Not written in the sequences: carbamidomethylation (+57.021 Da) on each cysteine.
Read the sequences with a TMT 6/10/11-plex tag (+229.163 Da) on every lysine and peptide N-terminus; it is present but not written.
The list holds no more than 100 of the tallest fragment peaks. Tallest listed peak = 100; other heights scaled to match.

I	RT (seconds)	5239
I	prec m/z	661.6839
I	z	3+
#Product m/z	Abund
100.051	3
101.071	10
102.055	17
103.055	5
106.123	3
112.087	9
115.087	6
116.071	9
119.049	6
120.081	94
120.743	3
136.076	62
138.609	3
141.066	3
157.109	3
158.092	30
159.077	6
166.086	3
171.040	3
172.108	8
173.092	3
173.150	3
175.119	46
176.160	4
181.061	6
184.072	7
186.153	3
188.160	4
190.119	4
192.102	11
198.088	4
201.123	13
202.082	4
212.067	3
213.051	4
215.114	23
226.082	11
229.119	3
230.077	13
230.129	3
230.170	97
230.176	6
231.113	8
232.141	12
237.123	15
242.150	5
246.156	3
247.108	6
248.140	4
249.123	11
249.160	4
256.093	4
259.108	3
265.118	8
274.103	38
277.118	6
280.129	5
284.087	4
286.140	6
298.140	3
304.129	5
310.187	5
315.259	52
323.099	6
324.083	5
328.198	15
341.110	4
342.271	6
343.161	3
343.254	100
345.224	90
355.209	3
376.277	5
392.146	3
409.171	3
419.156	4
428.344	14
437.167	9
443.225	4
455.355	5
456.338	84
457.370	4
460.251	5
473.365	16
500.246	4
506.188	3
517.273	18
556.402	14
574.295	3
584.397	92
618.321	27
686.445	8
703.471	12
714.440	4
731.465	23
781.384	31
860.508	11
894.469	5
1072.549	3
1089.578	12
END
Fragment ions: 175.12 = y1 +R; 232.14 = y2 +G; 345.22 = y3 +L; 460.25 = y4 +D; 517.27 = y5 +G; 618.32 = y6 +T; 781.38 = y7 +Y; 894.47 = y8 +I; 343.25 = b1 +I; 456.34 = b2 +I; 584.40 = b3 +Q; 731.47 = b4 +F; 860.51 = b5 +E; 1089.58 = b7 +ND; 157.11 = y1-H2O; 158.09 = y1-NH3; 215.11 = y2-NH3; 328.20 = y3-NH3; 443.23 = y4-NH3; 500.25 = y5-NH3; 714.44 = b4-NH3; 1072.55 = b7-NH3; 315.26 = a1; 428.34 = a2; 556.40 = a3; 703.47 = a4; 141.07 = int TG-H2O; 159.08 = int TG; 201.12 = int DI-CO; 202.08 = int ND-CO; 229.12 = int DI; 230.08 = int ND; 237.12 = int YT-CO; 242.15 = int IQ; 247.11 = int YT-H2O; 249.12 = int FE-CO; 256.09 = int TGD-H2O; 259.11 = int FE-H2O; 265.12 = int YT; 274.10 = int TGD; 277.12 = int FE; 286.14 = int GDL; 343.16 = int NDI; 437.17 = int YTGD; 506.19 = int FEND; 101.07 = Q immonium; 102.06 = E immonium; 112.09 = R-NH3 immonium; 120.08 = F immonium; 136.08 = Y immonium; 230.17 = intact tag
Peptide matches:
1. IIQFENDIYTGDLGR: very high
Mods: only the fixed ones | Chemical formula: C86[13C]4H140N21[15N]O28 | Calculated mass: 1982.0312 Da | Precursor mass error: -0.7 ppm | Bond coverage: 13 of 14 | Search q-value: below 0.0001 | Organism: Drosophila melanogaster

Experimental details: organism=Drosophila melanogaster. Sample details: material: whole embryos; time: 3-5 h after egg laying (post-MZT); extract: iPOND streptavidin pull-down of EdU-labelled nascent chromatin; multiplexed conditions: EdU pulse and thymidine chase replicates. The proteins had been digested by trypsin. The peptide ions were fragmented by HCD.